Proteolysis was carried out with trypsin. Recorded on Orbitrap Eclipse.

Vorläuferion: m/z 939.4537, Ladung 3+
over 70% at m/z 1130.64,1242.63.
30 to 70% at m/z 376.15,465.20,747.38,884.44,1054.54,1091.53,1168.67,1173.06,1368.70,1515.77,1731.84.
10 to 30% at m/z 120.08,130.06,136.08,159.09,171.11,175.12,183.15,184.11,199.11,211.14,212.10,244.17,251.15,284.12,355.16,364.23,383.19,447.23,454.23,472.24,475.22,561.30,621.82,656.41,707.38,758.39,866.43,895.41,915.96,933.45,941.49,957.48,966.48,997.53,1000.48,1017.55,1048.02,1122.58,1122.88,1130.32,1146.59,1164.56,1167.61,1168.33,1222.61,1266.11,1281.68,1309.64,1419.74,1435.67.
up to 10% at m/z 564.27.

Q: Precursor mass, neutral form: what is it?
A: The expression (m/z − 1.00728) × 3 evaluates to 2815.339 Da.

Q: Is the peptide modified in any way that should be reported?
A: No, none to report.

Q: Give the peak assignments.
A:
immonium F	120.08
immonium Y	136.08
immonium W	159.09
a2	171.11
y1	175.12
b2	199.11
internal LH	251.15
b4-H2O	355.16
b5-H2O	454.23
b5	472.24
y5	561.30
y6	747.38
y13^2+	758.39
y15^2+	866.43
y7	884.44
y16^2+	915.96
p-H2O^3+	933.45
y17-H2O^2+	957.48
y17^2+	966.48
y8	997.53
y18^2+	1048.02
y9	1054.54
y19^2+	1091.53
y20-NH3^2+	1164.56
y20^2+	1173.06
y21^2+	1222.61
y22^2+	1266.11
y11	1281.68
y23^2+	1309.64
y12	1368.70
y13	1515.77
y15	1731.84

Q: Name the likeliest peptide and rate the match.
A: TPSSVYSYTVSEFSNLGLHWGTVER, very high, 99%

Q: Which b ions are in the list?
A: b2 and b5.

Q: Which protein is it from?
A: Cysteine repeat modular protein A (TGRH88_069420, A0A7J6K144), residues 1044 to 1068.

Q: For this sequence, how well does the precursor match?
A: Calc. m/z 939.4557, error -2.1 ppm.